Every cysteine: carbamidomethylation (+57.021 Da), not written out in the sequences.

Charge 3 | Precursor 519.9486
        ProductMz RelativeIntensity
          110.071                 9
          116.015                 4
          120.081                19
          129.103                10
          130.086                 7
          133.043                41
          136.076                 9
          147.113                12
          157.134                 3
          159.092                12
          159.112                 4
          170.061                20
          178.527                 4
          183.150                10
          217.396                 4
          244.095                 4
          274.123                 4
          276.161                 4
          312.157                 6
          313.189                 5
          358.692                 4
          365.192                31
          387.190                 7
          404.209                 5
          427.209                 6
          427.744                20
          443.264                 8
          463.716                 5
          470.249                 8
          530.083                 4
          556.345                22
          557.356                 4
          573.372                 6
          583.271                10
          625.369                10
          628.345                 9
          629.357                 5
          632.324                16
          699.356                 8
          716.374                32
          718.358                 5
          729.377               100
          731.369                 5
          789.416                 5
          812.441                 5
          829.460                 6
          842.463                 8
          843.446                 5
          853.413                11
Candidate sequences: {"KVQSLCLPLDQEK": 0.99}
Mods: only the fixed ones; Calculated mass: 1556.8232 Da; Mass error: +0.5 ppm; Share of listed intensity explained: 58%; Bond coverage: 7 of 12; Protein: Plasmalemma vesicle-associated protein (Plvap, Q9WV78); Organism: Rattus norvegicus; Residues whose order the peaks leave open: K1-S4, L9-D10, Q11-E12
Assigned peaks:
- 129.103: y1-H2O
- 130.086: y1-NH3
- 133.043: Imm-C(cam)
- 147.113: y1
- 244.095: internal-DQ
- 274.123: internal-LC
- 358.692: b6^2
- 365.192: y6^2
- 387.190: y3-NH3
- 404.209: y3
- 443.264: b4
- 556.345: b5
- 583.271: internal-PLDQE
- 632.324: y5
- 716.374: b6
- 729.377: y6
- 829.460: b7
- 842.463: y7

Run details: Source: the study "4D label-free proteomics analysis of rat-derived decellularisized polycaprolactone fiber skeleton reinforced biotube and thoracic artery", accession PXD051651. Derived from Rattus norvegicus. For digestion, trypsin was used. Which instrument and fragmentation? Orbitrap Fusion and HCD.